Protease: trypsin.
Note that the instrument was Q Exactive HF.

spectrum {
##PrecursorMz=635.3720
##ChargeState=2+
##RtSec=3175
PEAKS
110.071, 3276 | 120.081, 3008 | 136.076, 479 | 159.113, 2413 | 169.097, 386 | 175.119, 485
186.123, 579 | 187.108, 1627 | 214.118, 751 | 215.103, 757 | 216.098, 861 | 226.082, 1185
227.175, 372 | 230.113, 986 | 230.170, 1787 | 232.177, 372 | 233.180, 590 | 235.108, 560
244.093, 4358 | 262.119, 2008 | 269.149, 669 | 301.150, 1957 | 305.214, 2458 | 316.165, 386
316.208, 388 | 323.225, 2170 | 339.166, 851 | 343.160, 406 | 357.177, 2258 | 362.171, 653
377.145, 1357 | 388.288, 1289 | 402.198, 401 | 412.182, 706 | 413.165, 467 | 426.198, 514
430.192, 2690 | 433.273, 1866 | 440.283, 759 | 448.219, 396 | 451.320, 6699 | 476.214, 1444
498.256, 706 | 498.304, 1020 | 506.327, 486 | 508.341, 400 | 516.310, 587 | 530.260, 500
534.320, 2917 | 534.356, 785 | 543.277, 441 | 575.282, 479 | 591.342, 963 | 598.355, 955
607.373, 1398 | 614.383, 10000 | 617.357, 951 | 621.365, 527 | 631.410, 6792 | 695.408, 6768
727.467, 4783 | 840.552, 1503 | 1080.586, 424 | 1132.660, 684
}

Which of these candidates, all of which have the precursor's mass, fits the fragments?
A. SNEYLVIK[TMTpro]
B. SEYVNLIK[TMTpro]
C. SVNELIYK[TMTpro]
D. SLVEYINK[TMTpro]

Option C.

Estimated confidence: high, 99%
Ions assigned: 136.076 [imm Y], 159.113 [a2], 169.097 [b2-H2O], 187.108 [b2], 301.150 [b3], 305.214 [tag ion], 339.166 [internal NEL-H2O], 343.160 [internal VNE], 357.177 [internal NEL], 402.198 [a4], 412.182 [b4-H2O], 413.165 [b4-NH3], 430.192 [b4], 451.320 [y1], 543.277 [b5], 614.383 [y2], 727.467 [y3], 840.552 [y4]